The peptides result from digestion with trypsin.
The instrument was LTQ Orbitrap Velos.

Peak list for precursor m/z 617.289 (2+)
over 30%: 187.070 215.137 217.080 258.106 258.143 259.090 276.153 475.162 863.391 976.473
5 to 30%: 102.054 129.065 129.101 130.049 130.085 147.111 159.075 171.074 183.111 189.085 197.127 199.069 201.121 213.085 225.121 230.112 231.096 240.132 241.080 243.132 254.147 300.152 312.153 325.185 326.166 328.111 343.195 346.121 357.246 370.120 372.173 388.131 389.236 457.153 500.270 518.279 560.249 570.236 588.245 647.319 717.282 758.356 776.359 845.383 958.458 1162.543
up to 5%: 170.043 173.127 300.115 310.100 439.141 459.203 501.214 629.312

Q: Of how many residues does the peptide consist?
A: The peptide has 11 residues.

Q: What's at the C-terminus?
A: K = lysine.

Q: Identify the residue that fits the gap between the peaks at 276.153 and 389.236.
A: The separation is 113.083, consistent with leucine or isoleucine (L/I) at residue mass 113.084.

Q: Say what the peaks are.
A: 863.391 = y7+, 258.106 = b3+, 187.070 = int GE, 217.080 = int SE, 475.162 = int SEEE, 258.143 = y2-H2O+, 259.090 = int EE, 276.153 = y2+, 976.473 = y8+, 215.137 = int EL-CO, 346.121 = int SEE, 389.236 = y3+, 776.359 = y6+, 129.065 = b2+, 647.319 = y5+, 243.132 = int EL, 189.085 = int SE-CO, 241.080 = int EE-H2O, 147.111 = y1+, 230.112 = a3+, 518.279 = y4+, 388.131 = int EEE, 102.054 = Imm-E, 201.121 = int LS, 845.383 = y7-H2O+, 370.120 = int EEE-H2O, 129.101 = y1-H2O+, 199.069 = int SE-H2O, 300.152 = int GEL, 328.111 = int SEE-H2O, 159.075 = int GE-CO, 225.121 = int EL-H2O, 231.096 = int EE-CO, 500.270 = y4-H2O+, 183.111 = int LS-H2O, 758.356 = y6-H2O+, 372.173 = int EEI, 1162.543 = y10+, 130.085 = y1-NH3+, 958.458 = y8-H2O+, 501.214 = int EEEI, 173.127 = int LS-CO, 459.203 = int ELSE, 629.312 = y5-H2O+

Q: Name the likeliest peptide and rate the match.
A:
1. AGELSEEEIEK - firm, 99%

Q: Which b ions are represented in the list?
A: b2 and b3.

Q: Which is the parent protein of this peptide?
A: Small ribosomal subunit protein uS13 (MGAL_10B015393, A0A8B6G0N3), residues 56 to 66.

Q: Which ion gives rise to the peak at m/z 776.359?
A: Peak m/z 776.359 -> y6+: the last 6 residues (EEEIEK), charge 1+.

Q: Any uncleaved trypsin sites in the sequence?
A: It has none.